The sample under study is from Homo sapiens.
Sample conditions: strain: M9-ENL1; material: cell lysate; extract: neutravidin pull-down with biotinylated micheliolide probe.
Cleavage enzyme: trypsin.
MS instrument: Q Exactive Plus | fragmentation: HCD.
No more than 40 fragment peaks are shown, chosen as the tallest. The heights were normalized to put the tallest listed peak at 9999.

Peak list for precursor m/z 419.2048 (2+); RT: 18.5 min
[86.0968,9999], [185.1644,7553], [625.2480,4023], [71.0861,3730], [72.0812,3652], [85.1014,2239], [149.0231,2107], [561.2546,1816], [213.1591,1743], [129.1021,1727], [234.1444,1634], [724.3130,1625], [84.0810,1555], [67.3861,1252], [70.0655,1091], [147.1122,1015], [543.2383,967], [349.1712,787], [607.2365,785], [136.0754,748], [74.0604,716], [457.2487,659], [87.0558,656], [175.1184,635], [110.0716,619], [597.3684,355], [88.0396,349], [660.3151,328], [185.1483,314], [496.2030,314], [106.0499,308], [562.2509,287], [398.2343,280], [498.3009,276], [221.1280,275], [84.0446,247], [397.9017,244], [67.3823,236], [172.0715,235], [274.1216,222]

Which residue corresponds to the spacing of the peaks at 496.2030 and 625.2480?
The separation is 129.0450, consistent with glutamate (E) at residue mass 129.0426.

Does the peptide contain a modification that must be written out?
Yes; oxidation on M4.

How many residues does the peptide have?
7 residues in total.

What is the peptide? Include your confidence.
1. LVEM[Oxidation]DSK, 99%

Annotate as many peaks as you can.
Imm-V = 72.08 | Imm-E-H2O = 84.04 | Imm-K-NH3 = 84.08 | Imm-L/I = 86.10 | Imm-D = 88.04 | y1-H2O = 129.10 | y1 = 147.11 | a2 = 185.16 | b2 = 213.16 | y2 = 234.14 | y3 = 349.17 | y4 = 496.20 | y5-H2O = 607.24 | y5 = 625.25 | y6-CH4SO = 660.32 | y6 = 724.31

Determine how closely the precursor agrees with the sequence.
Error +0.1 ppm vs. calculated m/z 419.2048.